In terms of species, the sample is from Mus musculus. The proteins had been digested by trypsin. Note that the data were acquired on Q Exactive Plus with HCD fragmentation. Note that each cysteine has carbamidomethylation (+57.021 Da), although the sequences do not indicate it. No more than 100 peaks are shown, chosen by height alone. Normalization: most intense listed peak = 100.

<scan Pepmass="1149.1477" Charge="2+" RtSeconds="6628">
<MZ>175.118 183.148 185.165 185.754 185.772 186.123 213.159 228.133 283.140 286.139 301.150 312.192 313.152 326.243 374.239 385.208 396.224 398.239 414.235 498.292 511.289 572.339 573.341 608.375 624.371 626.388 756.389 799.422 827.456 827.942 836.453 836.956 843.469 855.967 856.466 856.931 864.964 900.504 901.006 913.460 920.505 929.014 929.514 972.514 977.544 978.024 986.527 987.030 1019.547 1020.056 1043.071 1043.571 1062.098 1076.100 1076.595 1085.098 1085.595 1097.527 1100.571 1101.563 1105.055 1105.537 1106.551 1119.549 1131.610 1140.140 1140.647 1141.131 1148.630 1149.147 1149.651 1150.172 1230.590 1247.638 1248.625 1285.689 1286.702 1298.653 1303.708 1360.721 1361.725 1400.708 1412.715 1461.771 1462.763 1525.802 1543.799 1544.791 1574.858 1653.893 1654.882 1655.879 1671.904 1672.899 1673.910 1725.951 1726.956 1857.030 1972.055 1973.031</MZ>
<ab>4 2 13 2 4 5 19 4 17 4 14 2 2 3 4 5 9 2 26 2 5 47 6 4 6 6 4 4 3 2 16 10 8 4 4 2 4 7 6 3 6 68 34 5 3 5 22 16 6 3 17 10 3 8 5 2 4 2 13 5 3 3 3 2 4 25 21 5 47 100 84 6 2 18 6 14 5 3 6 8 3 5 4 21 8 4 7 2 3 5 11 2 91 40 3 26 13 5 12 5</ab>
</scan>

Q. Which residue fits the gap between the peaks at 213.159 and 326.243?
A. A difference of 113.084 is observed; it matches leucine or isoleucine (L/I), residue mass 113.084.

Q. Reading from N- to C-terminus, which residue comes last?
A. The residue is lysine (K).

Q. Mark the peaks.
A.
- precursor^2, 1149.147
- y14, 1671.904
- precursor^2 13C, 1149.651
- y16^2, 929.014
- y5, 572.339
- y14 13C, 1672.899
- y16^2 13C, 929.514
- int IN[Deamidated]GK, 414.235
- b15, 1725.951
- precursor-18^2, 1140.140
- y17^2, 986.527
- precursor-18^2 13C, 1140.647
- y12, 1461.771
- b2, 213.159
- y10, 1247.638
- y18^2, 1043.071
- y17^2 13C, 987.030
- y14^2, 836.453
- int N[Deamidated]GK, 301.150
- y9, 1100.571
- a2, 185.165
- b15 13C, 1726.956
- y17, 1972.055
- y14-17, 1654.882
- y18^2 13C, 1043.571
- y14^2 13C, 836.956
- y11, 1360.721
- y12 13C, 1462.763
- b19^2, 1076.100
- y7, 843.469
- y15^2, 900.504
- b18^2, 1019.547
- y16-17^2, 920.505
- y5 13C, 573.341
- b6, 626.388
- y15^2 13C, 901.006
- int GK, 186.123
- y14-18, 1653.893
- y17-17^2, 978.024
- int VIN[Deamidated]G, 385.208
- y8, 972.514
- b19^2 13C, 1076.595
- y16, 1857.030
- y3, 374.239
- int IN[Deamidated]G, 286.139
- b6-18, 608.375
- int NI, 228.133
- b18^2 13C, 1020.056
- y14 13C2, 1673.910
- y14-18^2, 827.456
- y11 13C, 1361.725
- b3, 326.243
- y13, 1574.858
- y14-17 13C, 1655.879
- int PTN, 313.152
- int PIT, 312.192
- y14-17^2, 827.942
- b5, 498.292

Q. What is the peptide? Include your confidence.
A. LVIN[Deamidated]GKPITIFQERDPTNIK (99%)

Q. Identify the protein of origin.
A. Glyceraldehyde-3-phosphate dehydrogenase (Gapdh, P16858), residues 65 to 84 (not unique: other genes encoding it, 2).

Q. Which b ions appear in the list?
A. b2, b3, b5, b6, b15, b18 and b19.

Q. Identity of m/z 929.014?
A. The peak at m/z 929.014 is the ion y16^2, which here means the last 16 residues (GKPITIFQERDPTNIK), charge 2+.

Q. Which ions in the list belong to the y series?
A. y3, y5, y7, y8, y9, y10, y11, y12, y13, y14, y15, y16, y17 and y18.